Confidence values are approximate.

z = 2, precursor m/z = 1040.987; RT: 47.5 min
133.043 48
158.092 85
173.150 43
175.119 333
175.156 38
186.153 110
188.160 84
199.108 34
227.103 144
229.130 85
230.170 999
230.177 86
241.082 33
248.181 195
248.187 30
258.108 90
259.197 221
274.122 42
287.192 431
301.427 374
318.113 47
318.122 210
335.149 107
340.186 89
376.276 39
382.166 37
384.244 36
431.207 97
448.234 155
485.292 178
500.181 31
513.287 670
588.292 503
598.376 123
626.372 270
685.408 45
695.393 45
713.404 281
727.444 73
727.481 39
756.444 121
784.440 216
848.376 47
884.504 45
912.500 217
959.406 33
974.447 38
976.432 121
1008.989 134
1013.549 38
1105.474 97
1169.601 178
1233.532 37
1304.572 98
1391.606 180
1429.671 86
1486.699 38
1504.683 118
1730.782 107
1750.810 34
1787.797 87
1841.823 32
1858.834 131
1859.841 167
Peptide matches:
  [TMT6plex]-GPELSAQEQMEGM[Oxidation]LC[Carbamidomethyl]R (prob. 0.85)
  [TMT6plex]-GPELSAQEQM[Oxidation]EGMLC[Carbamidomethyl]R (prob. 0.15)
Modifications: a TMT 6/10/11-plex tag on the N-terminus, oxidation on M13 and carbamidomethylation on C15
Intensity explained: 79%
Backbone bonds with an ion: 13 of 15
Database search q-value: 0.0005
Source protein: Spectrin beta chain (Sptbn2, Q68FG2)
Residues: 2212-2227
Species: Mus musculus
Precursor neutral mass: 2079.959 Da
Explained peaks under the best match: 230.170 tag ion; 513.287 b_3; 588.292 y_5-CH4SO; 287.192 b_1; 175.119 y_1; 713.404 b_5; 626.372 b_4; 259.197 a_1; 912.500 b_7; 784.440 b_6; 318.122 y_2-NH3; 1391.606 y_12-CH4SO; 1169.601 b_9; 485.292 a_3; 448.234 y_3; 227.103 internal PE; 1008.989 precursor-CH4SO^2; 598.376 a_4; 756.444 a_6; 976.432 y_8-CH4SO; 1504.683 y_13-CH4SO; 1730.782 y_15-CH4SO; 335.149 y_2; 1304.572 y_11-CH4SO; 431.207 y_3-NH3; 1105.474 y_9-CH4SO; 258.108 internal QE; 340.186 internal PEL; 1429.671 b_11; 158.092 y_1-NH3; 133.043 imm C(cam); 848.376 y_7-CH4SO; 318.113 internal MEG; 685.408 a_5; 884.504 a_7; 695.393 b_5-H2O; 274.122 internal LC[Carbamidomethyl]; 1486.699 b_12; 1233.532 y_10-CH4SO; 384.244 b_2; 199.108 internal PE-CO

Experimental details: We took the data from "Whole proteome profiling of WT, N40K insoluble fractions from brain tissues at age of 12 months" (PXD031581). Sample from Mus musculus. The sample was digested using trypsin. Instrument used: Q Exactive HF. Fragmentation used: HCD.